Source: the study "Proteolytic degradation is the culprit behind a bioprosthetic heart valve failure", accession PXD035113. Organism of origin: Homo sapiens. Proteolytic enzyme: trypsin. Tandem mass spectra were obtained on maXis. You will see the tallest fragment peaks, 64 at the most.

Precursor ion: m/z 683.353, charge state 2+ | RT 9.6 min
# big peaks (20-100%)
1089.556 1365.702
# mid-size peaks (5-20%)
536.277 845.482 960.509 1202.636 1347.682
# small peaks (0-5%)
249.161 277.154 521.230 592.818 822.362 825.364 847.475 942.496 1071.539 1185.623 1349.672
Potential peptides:
1. YLEN(deam)GKDKLER (highly likely, 90%)
Molecular formula: C59H96N16O21
Calculated monoisotopic mass: 1364.6936 Da
Matched intensity: 89%
Protein match: HLA class I histocompatibility antigen, B alpha chain (HLA-B, P01889)
Taxon: Homo sapiens
Precursor neutral mass: 1364.691 Da
Marked peaks: 249.161 a2 | 277.154 b2 | 536.277 y9-H2O++ | 592.818 y10-H2O++ | 845.482 y7 | 942.496 y8-H2O | 960.509 y8 | 1071.539 y9-H2O | 1089.556 y9 | 1202.636 y10 | 1365.702 precursor